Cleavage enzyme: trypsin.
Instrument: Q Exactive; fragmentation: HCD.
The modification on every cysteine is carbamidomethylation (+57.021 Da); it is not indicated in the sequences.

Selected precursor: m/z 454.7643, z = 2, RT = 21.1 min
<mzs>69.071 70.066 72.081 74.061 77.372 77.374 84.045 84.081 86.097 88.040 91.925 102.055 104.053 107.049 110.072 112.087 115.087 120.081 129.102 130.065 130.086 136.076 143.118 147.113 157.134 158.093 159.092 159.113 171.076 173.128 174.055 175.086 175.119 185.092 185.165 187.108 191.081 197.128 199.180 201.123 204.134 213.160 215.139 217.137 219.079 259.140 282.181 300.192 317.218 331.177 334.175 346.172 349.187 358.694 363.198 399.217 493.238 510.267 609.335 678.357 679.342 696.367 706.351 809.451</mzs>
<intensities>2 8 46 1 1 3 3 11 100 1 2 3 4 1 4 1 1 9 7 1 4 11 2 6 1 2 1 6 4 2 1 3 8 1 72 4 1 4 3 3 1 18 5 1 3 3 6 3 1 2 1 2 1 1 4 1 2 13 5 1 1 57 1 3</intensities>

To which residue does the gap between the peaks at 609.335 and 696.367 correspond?
They sit 87.032 apart, and that matches serine (S) (residue mass 87.032).

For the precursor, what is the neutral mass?
It comes to 907.514 Da, via (m/z − 1.00728) × 2.

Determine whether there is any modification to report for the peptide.
No, none to report.

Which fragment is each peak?
  175.119 y1 +R
  363.198 y3 +ST
  510.267 y4 +F
  609.335 y5 +V
  696.367 y6 +S
  809.451 y7 +I
  213.160 b2 +VI
  300.192 b3 +S
  158.093 y1-17
  259.140 y2-17
  346.172 y3-17
  493.238 y4-17
  678.357 y6-18
  679.342 y6-17
  282.181 b3-18
  185.165 a2
  159.113 int. SV-28
  173.128 int. IS-28
  187.108 int. SV
  201.123 int. IS
  334.175 int. SVF
  72.081 imm V
  74.061 imm T
  86.097 imm L/I
  112.087 imm R-17
  120.081 imm F

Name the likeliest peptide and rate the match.
1. VISVFSTR (confidence 0.99)

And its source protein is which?
UPF0200 protein MTH_434 (MTH_434, O26534, Methanothermobacter thermautotrophicus), residues 103 to 110.